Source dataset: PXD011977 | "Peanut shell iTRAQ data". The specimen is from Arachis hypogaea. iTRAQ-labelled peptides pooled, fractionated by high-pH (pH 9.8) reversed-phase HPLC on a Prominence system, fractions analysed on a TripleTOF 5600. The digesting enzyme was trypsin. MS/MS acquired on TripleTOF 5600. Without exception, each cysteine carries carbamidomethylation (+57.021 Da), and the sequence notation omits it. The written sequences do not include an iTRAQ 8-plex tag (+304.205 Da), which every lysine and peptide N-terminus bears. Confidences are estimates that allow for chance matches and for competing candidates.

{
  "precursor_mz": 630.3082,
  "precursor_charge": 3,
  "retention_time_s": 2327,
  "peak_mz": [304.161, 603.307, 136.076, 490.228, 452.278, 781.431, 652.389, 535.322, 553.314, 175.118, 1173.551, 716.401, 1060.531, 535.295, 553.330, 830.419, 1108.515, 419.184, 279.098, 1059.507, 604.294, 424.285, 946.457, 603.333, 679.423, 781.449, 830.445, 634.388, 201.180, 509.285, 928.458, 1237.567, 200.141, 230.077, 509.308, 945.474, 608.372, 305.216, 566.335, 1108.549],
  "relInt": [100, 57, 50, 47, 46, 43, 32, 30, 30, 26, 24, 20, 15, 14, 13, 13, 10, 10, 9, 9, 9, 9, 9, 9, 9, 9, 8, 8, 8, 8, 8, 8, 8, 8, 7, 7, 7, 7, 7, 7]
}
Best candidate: FTVEYDNLLADER
Estimated confidence: 99%
Molecular formula: C77[13C]7H129N20[15N]O28 | Calculated monoisotopic mass: 1887.9521 Da | Intensity explained: 78% | Order taken from the database: none
Annotation: imm(Y) = 136.076, y1 = 175.118, DN internal = 230.077, YD internal = 279.098, y2 = 304.161, intact tag = 305.216, y3 = 419.184, a1 = 424.285, b1 = 452.278, y4 = 490.228, b2-H2O = 535.322, b2 = 553.330, y5 = 603.307, b3-H2O = 634.388, b3 = 652.389, y6 = 716.401, b4 = 781.431, y7 = 830.445, y8-NH3 = 928.458, y8 = 945.474, b6 = 1059.507, y9 = 1108.515, b7 = 1173.551, y10 = 1237.567